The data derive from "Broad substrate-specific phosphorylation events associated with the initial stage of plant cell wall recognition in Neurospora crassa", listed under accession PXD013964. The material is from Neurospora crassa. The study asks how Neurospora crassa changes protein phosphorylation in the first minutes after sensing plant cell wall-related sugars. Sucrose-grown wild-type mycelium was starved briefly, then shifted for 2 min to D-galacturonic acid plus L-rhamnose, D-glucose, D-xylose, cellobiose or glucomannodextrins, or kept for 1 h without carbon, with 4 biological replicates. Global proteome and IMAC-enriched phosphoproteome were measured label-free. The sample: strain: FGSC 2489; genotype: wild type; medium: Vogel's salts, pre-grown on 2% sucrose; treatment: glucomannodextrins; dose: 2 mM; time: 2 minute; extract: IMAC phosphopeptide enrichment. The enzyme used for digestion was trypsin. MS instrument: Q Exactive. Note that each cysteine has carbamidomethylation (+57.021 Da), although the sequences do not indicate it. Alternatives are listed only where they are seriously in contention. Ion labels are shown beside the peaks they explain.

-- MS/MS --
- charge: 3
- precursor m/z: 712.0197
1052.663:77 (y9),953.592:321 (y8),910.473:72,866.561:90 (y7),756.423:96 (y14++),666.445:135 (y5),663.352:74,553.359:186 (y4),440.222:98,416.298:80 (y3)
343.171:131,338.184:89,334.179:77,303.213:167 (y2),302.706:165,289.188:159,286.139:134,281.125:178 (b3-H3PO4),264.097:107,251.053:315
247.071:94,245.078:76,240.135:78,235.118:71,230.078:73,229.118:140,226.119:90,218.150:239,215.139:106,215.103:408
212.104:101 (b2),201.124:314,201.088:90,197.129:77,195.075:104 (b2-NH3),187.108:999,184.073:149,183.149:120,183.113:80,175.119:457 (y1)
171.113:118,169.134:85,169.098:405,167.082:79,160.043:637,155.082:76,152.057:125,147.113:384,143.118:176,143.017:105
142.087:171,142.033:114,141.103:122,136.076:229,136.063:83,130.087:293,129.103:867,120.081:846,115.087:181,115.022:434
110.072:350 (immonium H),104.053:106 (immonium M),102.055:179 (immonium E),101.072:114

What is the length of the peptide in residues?
Number of residues: 19.

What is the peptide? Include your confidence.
{"NPS[Phospho]LMGSDEAVSSLLHLKR": "95%"}

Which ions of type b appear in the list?
b2.

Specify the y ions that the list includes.
y1, y2, y3, y4, y5, y7, y8, y9 and y14.